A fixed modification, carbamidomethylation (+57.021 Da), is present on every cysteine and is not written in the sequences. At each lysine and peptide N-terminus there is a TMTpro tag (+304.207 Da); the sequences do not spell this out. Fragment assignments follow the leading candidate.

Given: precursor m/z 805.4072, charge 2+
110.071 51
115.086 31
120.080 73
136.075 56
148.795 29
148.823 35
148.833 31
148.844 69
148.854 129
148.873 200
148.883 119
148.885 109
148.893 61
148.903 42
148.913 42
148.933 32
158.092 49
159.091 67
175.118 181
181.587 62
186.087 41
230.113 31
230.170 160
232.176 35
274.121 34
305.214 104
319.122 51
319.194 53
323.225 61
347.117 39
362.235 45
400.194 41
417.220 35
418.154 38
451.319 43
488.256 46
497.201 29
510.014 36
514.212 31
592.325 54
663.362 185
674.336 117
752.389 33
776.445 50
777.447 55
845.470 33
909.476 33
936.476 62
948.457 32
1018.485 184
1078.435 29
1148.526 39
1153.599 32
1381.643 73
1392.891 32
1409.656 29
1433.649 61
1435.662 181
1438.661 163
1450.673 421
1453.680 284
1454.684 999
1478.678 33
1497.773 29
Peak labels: 175.118 -> y1, 417.220 -> y4, 488.256 -> y5, 674.336 -> y6, 1018.485 -> y9, 362.235 -> b1, 592.325 -> b3, 663.362 -> b4, 776.445 -> b5, 936.476 -> b6, 158.092 -> y1-NH3, 400.194 -> y4-NH3, 159.091 -> immonium W, 305.214 -> whole tag
Call: GTEALCWAGGQR (prob. 0.99)
Intensity explained: 22% | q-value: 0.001 | From protein: U3 small nucleolar RNA-associated protein 4 homolog (Utp4, Q8R2N2) | Position in protein: 62-73 | Protein's organism: Mus musculus | Order not fixed by the main ion series: T2-E3, G9-Q11

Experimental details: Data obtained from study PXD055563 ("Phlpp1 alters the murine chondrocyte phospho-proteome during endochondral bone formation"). Sample species: Mus musculus. Sample conditions: material: chondrocytes; extract: total protein (unenriched); fraction: 03. Protease used: trypsin. Instrument | Orbitrap Fusion Lumos.